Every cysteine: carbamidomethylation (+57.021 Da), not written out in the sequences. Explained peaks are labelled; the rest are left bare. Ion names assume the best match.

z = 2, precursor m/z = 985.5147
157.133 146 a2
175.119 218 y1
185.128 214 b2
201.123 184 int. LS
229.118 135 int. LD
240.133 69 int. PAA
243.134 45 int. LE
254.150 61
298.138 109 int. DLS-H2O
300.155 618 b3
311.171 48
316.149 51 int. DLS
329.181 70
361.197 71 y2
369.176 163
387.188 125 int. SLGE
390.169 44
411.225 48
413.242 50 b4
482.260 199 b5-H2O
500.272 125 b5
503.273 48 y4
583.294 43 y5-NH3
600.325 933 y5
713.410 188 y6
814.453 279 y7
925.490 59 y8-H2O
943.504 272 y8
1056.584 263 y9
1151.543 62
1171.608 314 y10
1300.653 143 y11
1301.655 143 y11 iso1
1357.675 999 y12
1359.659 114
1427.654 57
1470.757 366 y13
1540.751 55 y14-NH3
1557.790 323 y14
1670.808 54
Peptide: ALDLSLGEDLETLPAAWR (prob. 99%)
Mods: none | Precursor error: -0.4 ppm | Cleavages seen: 15 of 17 | Protein match: Orc1-like AAA ATPase domain-containing protein (SPOA0203, Q5LL26) | Protein positions: 662-679 | Neutral mass: 1969.015 Da | Order taken from the database: A1-L2

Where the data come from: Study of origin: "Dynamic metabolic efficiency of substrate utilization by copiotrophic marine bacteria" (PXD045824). The study's record names Alteromonas macleodii and Ruegeria pomeroyi DSS-3. The sample: strain: DSS-3; material: cells; medium: acetate. Enzymatic digestion was performed using trypsin. Analysis was carried out on Orbitrap Fusion.